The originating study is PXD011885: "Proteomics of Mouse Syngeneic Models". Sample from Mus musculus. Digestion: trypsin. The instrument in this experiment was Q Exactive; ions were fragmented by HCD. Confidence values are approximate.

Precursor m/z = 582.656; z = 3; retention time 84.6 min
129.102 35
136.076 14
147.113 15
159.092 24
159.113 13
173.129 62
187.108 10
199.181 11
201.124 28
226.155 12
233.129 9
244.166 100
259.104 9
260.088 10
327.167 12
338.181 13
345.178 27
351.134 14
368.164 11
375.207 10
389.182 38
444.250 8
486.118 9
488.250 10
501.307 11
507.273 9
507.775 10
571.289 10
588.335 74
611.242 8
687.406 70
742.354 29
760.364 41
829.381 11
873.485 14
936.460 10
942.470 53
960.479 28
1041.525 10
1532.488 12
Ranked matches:
* LSHYTSALSVVSSAVPK	0.99
Chemical formula: C78H128N20O25; Calculated monoisotopic mass: 1744.9359 Da; Intensity explained: 70%; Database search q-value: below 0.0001; Source protein: GPI inositol-deacylase (Pgap1, Q3UUQ7); Protein positions: 259-275; Measured neutral mass: 1744.946 Da; Stretches of unproven order: L1-S2, Y4-A7, L8-S9, S13-V15
Fragment annotation: y_2 at 244.166; y_6 at 588.335; y_7 at 687.406; a_2 at 173.129; b_9-H2O at 942.470; b_7 at 760.364; y_1-H2O at 129.102; b_7-H2O at 742.354; b_2 at 201.124; b_9 at 960.479; VSSA internal at 345.178; y_1 at 147.113; imm(Y) at 136.076; b_3 at 338.181; SV-CO internal at 159.113; y_2-H2O at 226.155; y_5 at 501.307; SV internal at 187.108